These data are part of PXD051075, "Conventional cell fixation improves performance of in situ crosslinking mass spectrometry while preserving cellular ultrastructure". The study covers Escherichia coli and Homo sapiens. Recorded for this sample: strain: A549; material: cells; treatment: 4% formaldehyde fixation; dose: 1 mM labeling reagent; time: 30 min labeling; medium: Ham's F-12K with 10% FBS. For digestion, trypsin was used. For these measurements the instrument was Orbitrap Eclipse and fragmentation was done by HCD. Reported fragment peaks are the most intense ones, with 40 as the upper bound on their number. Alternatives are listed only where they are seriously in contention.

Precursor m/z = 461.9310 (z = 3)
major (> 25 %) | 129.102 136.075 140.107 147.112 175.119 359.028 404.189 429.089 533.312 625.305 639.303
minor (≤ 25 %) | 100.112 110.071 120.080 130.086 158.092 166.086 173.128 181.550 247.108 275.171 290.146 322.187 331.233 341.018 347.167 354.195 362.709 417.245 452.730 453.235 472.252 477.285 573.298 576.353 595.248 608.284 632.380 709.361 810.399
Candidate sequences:
  HK[Propionyl]TTGQVVAMKK [35%]
  HKTTGQVVAMK[Propionyl]K [5%]
The doubt is over which residue is modified.
Observed mass: 1382.771 Da
Peak assignments (first sequence): y1-H2O at 129.102, y1 at 147.112, imm(H) at 110.071, y1-NH3 at 130.086, b6 at 709.361, y4 at 477.285, b2 at 322.187, y5 at 576.353